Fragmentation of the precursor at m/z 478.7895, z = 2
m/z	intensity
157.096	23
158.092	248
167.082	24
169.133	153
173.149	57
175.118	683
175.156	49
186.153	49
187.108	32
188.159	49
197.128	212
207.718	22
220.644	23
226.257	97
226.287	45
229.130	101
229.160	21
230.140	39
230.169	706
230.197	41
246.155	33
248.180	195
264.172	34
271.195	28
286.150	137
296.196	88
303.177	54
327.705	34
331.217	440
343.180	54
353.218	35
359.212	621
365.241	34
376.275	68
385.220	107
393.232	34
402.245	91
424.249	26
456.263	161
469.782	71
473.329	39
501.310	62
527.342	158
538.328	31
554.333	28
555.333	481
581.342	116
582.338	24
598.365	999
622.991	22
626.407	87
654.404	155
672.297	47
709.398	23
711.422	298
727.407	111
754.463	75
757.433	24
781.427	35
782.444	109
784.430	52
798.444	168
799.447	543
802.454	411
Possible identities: {"[+229.1629]-EPVVGAR": "99%"}
PTMs: a TMT 6/10/11-plex tag on the N-terminus
Theoretical neutral mass: 955.5654 Da
Matched intensity: 69%
Bond coverage: 6 of 6
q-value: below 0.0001
Residues whose order the peaks leave open: none
Assigned peaks: y(1) (175.118) | y(2) (246.155) | y(3) (303.177) | y(4) (402.245) | y(5) (501.310) | y(6) (598.365) | b(1) (359.212) | b(2) (456.263) | b(3) (555.333) | b(4) (654.404) | b(5) (711.422) | y(1)-NH3 (158.092) | y(2)-NH3 (229.130) | y(3)-NH3 (286.150) | y(4)-NH3 (385.220) | y(6)-NH3 (581.342) | a(1) (331.217) | a(3) (527.342) | a(4) (626.407) | precursor-H2O^2+ (469.782) | internal VG (157.096) | internal PV-CO (169.133) | internal PV (197.128) | internal PVV (296.196) | internal PVVG (353.218) | intact tag (230.169)

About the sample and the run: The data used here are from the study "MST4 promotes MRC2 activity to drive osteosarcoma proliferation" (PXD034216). Sample species: Homo sapiens. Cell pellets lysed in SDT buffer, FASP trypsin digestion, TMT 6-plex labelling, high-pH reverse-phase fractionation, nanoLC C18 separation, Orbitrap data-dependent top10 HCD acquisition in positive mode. The protease used was trypsin. Fragmentation was carried out by HCD, with Orbitrap Fusion as the instrument.